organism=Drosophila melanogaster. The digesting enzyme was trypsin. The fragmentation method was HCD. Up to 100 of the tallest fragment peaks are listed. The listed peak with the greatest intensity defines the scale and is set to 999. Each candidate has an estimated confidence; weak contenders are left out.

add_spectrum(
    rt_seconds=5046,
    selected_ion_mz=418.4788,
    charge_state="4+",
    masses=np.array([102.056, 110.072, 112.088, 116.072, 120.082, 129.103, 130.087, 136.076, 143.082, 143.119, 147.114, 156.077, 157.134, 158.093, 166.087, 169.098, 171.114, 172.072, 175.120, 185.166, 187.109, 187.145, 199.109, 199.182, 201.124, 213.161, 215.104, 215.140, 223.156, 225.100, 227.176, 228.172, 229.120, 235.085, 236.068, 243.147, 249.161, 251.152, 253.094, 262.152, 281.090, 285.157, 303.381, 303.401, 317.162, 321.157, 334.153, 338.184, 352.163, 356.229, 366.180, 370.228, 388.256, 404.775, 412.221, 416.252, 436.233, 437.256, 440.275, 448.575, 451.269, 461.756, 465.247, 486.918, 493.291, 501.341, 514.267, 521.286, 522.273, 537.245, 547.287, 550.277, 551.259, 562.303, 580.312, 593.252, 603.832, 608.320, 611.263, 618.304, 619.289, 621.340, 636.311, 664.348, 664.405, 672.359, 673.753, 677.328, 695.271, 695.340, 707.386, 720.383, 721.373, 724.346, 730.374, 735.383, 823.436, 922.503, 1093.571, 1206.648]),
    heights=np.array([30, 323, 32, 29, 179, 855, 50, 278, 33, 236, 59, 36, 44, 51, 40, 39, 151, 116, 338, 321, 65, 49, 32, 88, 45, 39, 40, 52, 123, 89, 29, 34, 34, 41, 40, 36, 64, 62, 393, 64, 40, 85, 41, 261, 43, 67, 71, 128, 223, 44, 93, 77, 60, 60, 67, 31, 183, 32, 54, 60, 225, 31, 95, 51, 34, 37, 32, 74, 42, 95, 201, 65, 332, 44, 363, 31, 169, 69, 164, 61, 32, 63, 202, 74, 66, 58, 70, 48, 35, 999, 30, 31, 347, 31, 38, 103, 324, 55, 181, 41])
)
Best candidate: LVDHIGNVKDELYR (prob. 0.99)
Chemical formula: C74H119N21O23; Calculated monoisotopic mass: 1669.8788 Da; Share of listed intensity explained: 44%; Bonds covered: 11 of 13; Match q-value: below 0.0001; From protein: MICOS complex subunit Mic60 (Mitofilin, P91928); Location: 328-341; Observed mass: 1669.886 Da
Fragment ions: Imm-E = 102.06; Imm-H = 110.07; Imm-R-NH3 = 112.09; Imm-Y = 136.08; y1-NH3 = 158.09; y1 = 175.12; a2 = 185.17; b2 = 213.16; int. IGN = 285.16; y2-NH3 = 321.16; y2 = 338.18; int. VDH = 352.16; int. DHI = 366.18; y6++ = 412.22; a4 = 437.26; y11+++ = 448.58; y3 = 451.27; y7++ = 461.76; b4 = 465.25; y12+++ = 486.92; y9++ = 547.29; y4-H2O = 562.30; y4 = 580.31; y10++ = 603.83; y11++ = 672.36; y5-H2O = 677.33; y5 = 695.34; y6 = 823.44; y7 = 922.50; y9 = 1093.57; y10 = 1206.65